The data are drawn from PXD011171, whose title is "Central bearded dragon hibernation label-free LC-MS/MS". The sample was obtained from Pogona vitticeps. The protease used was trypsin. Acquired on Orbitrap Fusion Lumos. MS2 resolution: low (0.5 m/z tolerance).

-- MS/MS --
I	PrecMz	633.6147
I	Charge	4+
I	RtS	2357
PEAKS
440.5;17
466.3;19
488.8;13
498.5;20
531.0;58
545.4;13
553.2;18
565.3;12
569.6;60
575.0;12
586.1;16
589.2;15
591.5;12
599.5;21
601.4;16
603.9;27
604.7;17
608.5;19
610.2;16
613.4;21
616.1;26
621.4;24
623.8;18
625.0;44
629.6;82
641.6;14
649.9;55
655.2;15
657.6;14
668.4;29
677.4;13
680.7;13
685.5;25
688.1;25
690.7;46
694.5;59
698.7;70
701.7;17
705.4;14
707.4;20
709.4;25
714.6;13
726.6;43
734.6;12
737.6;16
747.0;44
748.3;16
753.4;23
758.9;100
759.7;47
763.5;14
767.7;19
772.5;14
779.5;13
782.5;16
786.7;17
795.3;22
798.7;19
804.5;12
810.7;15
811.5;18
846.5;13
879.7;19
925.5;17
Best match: QEPPPPKPAPPPPPPPAAARPLRR
Chance of being right: 99%
Chemical formula: C117H187N35O28; Mass error: +0.5 ppm; Share of listed intensity explained: 30%; Protein's organism: Pogona vitticeps; Measured neutral mass: 2530.430 Da
Ion assignments:
- y15+++, 531.0
- y12++, 649.9
- y20+++, 694.5
- y13++, 698.7
- b14++, 714.6
- y21+++, 726.6
- y14++, 747.0
- y22+++, 758.9
- b16++, 811.5
- y17++, 879.7